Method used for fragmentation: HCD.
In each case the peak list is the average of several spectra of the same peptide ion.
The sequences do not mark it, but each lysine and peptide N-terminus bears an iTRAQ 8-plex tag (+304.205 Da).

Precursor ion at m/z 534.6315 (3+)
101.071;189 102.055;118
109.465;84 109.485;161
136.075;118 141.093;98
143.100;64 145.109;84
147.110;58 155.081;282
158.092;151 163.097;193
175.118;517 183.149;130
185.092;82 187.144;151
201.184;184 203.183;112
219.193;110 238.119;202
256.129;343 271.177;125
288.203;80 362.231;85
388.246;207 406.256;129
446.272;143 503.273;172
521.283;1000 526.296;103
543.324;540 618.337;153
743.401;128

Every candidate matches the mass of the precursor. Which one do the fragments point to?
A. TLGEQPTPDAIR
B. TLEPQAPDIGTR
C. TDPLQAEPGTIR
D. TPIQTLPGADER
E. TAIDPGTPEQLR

Option C.

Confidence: very high, 99%
Identified fragments: {"175.118": "y1+", "288.203": "y2+", "446.272": "y4+", "543.324": "y5+", "743.401": "y7+", "406.256": "b1+", "521.283": "b2+", "618.337": "b3+", "158.092": "y1-NH3+", "271.177": "y2-NH3+", "526.296": "y5-NH3+", "503.273": "b2-H2O+", "155.081": "int. PG", "238.119": "int. PGT-H2O", "256.129": "int. PGT", "101.071": "immonium Q", "102.055": "immonium E"}